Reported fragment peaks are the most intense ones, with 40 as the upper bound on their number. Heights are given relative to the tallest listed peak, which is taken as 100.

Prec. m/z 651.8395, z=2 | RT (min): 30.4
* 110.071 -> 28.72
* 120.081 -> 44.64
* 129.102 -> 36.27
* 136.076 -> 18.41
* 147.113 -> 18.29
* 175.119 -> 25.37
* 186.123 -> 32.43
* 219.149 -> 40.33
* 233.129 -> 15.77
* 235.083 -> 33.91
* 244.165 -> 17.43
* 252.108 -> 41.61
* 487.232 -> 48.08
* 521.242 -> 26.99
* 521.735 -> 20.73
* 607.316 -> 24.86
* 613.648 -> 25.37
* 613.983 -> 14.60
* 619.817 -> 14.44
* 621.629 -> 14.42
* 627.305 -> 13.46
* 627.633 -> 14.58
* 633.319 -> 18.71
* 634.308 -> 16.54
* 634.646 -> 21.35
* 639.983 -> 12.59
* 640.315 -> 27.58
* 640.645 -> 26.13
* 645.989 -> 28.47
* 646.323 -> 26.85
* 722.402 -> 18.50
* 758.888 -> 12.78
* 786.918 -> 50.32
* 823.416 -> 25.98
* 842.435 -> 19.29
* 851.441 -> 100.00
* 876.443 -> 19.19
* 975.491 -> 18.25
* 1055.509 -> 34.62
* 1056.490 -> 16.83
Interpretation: VDLGNSTVIC[Carbamidomethyl]PK [medium, 80%]
Measured neutral mass: 1301.664 Da
Interpreted peaks:
* 110.071 -> 28.72 unassigned
* 120.081 -> 44.64 unassigned
* 129.102 -> 36.27 y1-H2O
* 136.076 -> 18.41 unassigned
* 147.113 -> 18.29 y1
* 175.119 -> 25.37 unassigned
* 186.123 -> 32.43 unassigned
* 219.149 -> 40.33 unassigned
* 233.129 -> 15.77 unassigned
* 235.083 -> 33.91 unassigned
* 244.165 -> 17.43 y2
* 252.108 -> 41.61 unassigned
* 487.232 -> 48.08 unassigned
* 521.242 -> 26.99 unassigned
* 521.735 -> 20.73 unassigned
* 607.316 -> 24.86 unassigned
* 613.648 -> 25.37 unassigned
* 613.983 -> 14.60 unassigned
* 619.817 -> 14.44 unassigned
* 621.629 -> 14.42 unassigned
* 627.305 -> 13.46 unassigned
* 627.633 -> 14.58 unassigned
* 633.319 -> 18.71 unassigned
* 634.308 -> 16.54 unassigned
* 634.646 -> 21.35 unassigned
* 639.983 -> 12.59 unassigned
* 640.315 -> 27.58 unassigned
* 640.645 -> 26.13 unassigned
* 645.989 -> 28.47 unassigned
* 646.323 -> 26.85 unassigned
* 722.402 -> 18.50 unassigned
* 758.888 -> 12.78 unassigned
* 786.918 -> 50.32 unassigned
* 823.416 -> 25.98 unassigned
* 842.435 -> 19.29 unassigned
* 851.441 -> 100.00 unassigned
* 876.443 -> 19.19 unassigned
* 975.491 -> 18.25 y9
* 1055.509 -> 34.62 unassigned
* 1056.490 -> 16.83 unassigned

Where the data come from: Conditions of this sample: run type: standard; material: synthetic tryptic peptide pool. How were the spectra acquired? On Orbitrap Fusion ETD, using HCD. Source: synthetic peptides.